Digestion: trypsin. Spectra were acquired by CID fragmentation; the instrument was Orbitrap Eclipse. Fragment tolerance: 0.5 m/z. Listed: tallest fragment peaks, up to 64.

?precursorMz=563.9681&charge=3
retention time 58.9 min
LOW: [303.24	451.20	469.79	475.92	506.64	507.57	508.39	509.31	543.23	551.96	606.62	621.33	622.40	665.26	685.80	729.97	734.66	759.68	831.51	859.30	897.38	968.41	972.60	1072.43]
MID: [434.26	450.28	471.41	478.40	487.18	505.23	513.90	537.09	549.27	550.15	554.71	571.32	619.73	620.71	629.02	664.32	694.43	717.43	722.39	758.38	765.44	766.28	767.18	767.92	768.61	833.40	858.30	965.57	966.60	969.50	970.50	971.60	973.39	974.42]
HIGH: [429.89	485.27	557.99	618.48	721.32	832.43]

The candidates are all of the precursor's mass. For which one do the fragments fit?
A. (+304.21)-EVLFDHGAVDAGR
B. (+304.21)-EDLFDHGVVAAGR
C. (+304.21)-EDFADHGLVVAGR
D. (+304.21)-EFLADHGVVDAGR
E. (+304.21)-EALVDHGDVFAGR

Result: E, (+304.21)-EALVDHGDVFAGR. For the b and y ions, the match counts are 8 for A, 9 for B, 9 for C, 8 for D and 25 for E.

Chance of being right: 0.99
Labelled peaks:
303.24,y3+
429.89,y8++
434.26,b1+
450.28,y4+
485.27,b6++
487.18,y9++ or b2-H2O+
505.23,b2+
513.90,b7++
549.27,y5+
550.15,y5+ 13C
557.99,precursor-H2O+++
571.32,b8++
618.48,b3+
620.71,b9++
629.02,y12++
664.32,y6+
665.26,y6+ 13C
694.43,b10++
717.43,b4+
721.32,y7+
722.39,y7+ 13C
729.97,b11++
758.38,b12++
832.43,b5+
833.40,b5+ 13C
858.30,y8+
859.30,y8+ 13C
969.50,b6+
973.39,y9+
974.42,y9+ 13C
1072.43,y10+